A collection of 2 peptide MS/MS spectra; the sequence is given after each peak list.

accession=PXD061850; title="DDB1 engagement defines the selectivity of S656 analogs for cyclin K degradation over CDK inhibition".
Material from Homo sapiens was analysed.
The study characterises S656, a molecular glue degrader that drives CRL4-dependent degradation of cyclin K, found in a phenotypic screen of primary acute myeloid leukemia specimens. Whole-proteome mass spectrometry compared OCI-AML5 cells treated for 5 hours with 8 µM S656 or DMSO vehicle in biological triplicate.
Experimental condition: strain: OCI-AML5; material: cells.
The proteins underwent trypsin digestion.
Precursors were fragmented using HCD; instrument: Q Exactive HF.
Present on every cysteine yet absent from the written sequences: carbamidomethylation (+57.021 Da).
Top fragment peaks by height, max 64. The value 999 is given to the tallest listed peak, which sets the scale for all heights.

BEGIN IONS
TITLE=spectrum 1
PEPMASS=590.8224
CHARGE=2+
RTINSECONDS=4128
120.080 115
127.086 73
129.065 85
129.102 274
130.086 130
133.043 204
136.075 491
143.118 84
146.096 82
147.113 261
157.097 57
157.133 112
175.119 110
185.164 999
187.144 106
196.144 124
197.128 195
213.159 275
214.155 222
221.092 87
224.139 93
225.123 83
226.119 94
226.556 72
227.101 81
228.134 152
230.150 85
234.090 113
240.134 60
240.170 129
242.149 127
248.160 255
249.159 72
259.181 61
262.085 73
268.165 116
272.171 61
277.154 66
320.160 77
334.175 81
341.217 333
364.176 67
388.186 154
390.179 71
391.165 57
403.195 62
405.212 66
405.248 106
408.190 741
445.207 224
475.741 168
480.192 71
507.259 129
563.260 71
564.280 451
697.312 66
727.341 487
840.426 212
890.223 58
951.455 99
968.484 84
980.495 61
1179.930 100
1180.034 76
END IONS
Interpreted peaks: 185.164 is a2+, 408.190 is y3+, 136.075 is Y immonium, 727.341 is y6+, 564.280 is y5+, 341.217 is b3+, 213.159 is b2+, 129.102 is y1-H2O+, 147.113 is y1+, 248.160 is y2+, 214.155 is internal QL-CO, 840.426 is y7+, 133.043 is C(cam) immonium, 475.741 is y8-H2O++, 228.134 is internal VQ, 130.086 is y1-NH3+, 507.259 is y4+, 242.149 is internal QL, 234.090 is internal CT-CO, 951.455 is y8-NH3+, 221.092 is internal YG, 230.150 is y2-H2O+, 968.484 is y8+, 334.175 is internal LYG, 320.160 is internal YGV, 262.085 is internal CT, 249.159 is internal LY-CO, 480.192 is internal YGVC, 390.179 is y3-H2O+, 364.176 is y6++, 405.212 is internal QLY, 277.154 is internal LY, 157.097 is internal GV, 391.165 is y3-NH3+
Interpretation: LVQLYGVCTK
How sure: secure
Modified residues: only the fixed ones
Intensity explained: 71%
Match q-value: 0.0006

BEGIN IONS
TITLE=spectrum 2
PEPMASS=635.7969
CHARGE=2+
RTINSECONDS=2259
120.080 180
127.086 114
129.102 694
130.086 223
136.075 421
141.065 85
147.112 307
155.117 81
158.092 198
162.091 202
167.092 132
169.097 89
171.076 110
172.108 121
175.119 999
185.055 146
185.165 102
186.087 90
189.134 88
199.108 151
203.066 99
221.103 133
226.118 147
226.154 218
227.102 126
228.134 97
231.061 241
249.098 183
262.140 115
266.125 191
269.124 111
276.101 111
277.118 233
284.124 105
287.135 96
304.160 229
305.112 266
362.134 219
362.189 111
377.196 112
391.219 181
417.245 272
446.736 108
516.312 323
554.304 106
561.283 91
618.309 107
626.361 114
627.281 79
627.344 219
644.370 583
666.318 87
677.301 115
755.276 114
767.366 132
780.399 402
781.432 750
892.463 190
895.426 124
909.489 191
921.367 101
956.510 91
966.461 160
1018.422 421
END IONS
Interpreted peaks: 175.119 is y1+, 781.432 is y6+, 644.370 is y5+, 516.312 is y4+, 417.245 is y3+, 231.061 is b2+, 304.160 is y2+, 627.344 is y5-NH3+, 158.092 is y1-NH3+, 266.125 is internal QH, 909.489 is y7+, 892.463 is y7-NH3+, 391.219 is y6++, 755.276 is b6+, 626.361 is y5-H2O+, 446.736 is y7-NH3++, 203.066 is a2+, 228.134 is internal QV, 287.135 is y2-NH3+, 627.281 is p-NH3++
Interpretation: DDMQHQVLER
How sure: secure
Modified residues: none
Intensity explained: 41%
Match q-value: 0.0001